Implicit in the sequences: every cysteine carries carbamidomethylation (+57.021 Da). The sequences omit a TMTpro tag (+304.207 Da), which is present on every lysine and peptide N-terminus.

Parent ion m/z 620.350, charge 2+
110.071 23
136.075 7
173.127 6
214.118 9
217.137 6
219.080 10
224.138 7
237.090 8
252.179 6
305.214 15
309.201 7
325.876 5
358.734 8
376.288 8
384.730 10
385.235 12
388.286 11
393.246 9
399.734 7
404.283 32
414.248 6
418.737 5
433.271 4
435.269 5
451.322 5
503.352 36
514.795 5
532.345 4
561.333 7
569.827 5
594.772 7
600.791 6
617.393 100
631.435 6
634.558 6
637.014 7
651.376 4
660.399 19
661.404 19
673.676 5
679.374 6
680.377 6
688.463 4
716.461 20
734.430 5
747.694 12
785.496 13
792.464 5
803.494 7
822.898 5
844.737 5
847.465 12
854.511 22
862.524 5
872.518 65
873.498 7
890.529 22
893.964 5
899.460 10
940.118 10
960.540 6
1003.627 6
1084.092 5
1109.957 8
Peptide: VVNVSSIMS
Match confidence: 99%
Chemical formula: C47[13C]7H95N11[15N]2O17S | Monoisotopic mass: 1238.6865 Da | Intensity explained: 47% | Source protein: Carbonyl reductase [NADPH] 1 (CBR1, P16152) | Residues: 135-143 | Protein's organism: Homo sapiens | Observed mass: 1238.685 Da | Cleavage: one end was not made by the enzyme
Matched peaks:
237.090: y2 +MS
404.283: b1 +V
503.352: b2 +V
617.393: b3 +N
716.461: b4 +V
803.494: b5 +S
890.529: b6 +S
219.080: y2-18
872.518: b6-18
873.498: b6-17
376.288: a1
688.463: a4
214.118: int. VN
305.214: intact tag

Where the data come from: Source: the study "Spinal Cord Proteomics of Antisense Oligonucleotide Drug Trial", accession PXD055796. Sample: Homo sapiens. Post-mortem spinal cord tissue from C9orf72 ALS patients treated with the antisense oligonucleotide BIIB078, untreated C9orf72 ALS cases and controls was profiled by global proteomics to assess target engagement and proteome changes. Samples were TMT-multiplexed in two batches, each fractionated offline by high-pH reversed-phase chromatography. Recorded for this sample: run type: fraction series; material: spinal cord tissue; extract: high-pH reversed-phase peptide fraction; fraction: 05. Digest: trypsin. The measurements used Orbitrap Astral as the mass spectrometer and HCD for fragmentation.